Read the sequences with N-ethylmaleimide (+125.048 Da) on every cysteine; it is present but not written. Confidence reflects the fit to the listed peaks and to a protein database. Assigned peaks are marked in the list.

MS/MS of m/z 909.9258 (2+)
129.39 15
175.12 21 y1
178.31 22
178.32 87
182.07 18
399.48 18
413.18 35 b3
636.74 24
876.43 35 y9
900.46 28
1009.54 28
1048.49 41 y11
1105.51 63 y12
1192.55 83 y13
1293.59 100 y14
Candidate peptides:
1. LACLTSGGDSAGMNAAVR (high)
Molecular formula: C73H123N23O27S2; Calculated mass: 1817.8400 Da; Mass error: -1.6 ppm; Cleavages seen: 7 of 17; Precursor neutral mass: 1817.837 Da

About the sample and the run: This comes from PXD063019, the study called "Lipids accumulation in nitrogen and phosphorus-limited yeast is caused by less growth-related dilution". Organisms in this study: Yarrowia lipolytica and Rhodotorula toruloides. Conditions of this sample: strain: IFO0880; material: cells; method: label-free data-dependent acquisition, Orbitrap Fusion Lumos. The proteins underwent trypsin digestion. Acquired with HCD fragmentation.